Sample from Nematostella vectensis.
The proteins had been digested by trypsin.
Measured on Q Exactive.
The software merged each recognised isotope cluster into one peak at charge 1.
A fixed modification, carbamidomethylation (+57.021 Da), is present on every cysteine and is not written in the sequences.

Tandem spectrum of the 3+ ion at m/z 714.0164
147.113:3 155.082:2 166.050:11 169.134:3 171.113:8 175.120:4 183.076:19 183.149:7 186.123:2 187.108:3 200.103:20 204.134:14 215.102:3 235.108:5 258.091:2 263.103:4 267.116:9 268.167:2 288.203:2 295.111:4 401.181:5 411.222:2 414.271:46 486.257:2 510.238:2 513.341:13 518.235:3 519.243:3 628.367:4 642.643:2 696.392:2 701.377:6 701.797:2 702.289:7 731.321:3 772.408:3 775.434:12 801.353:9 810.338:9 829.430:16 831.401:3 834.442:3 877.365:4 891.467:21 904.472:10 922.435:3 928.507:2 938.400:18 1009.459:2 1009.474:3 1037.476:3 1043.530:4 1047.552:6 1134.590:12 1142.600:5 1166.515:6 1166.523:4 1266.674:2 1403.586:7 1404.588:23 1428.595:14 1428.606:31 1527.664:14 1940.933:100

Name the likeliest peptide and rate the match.
AQPYDRYDQVEFDVPIGK (prob. 99%)

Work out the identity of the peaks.
147.11 is y(1) | 204.13 is y(2) | 414.27 is y(4) | 513.34 is y(5) | 628.37 is y(6) | 775.43 is y(7) | 904.47 is y(8) | 1940.93 is y(16) | 200.10 is b(2) | 186.12 is y(2)-H2O | 187.11 is y(2)-NH3 | 183.08 is b(2)-NH3 | 171.11 is internal IG | 215.10 is internal DV | 235.11 is internal FD-CO | 263.10 is internal FD | 268.17 is internal PIG | 810.34 is internal PYDRYD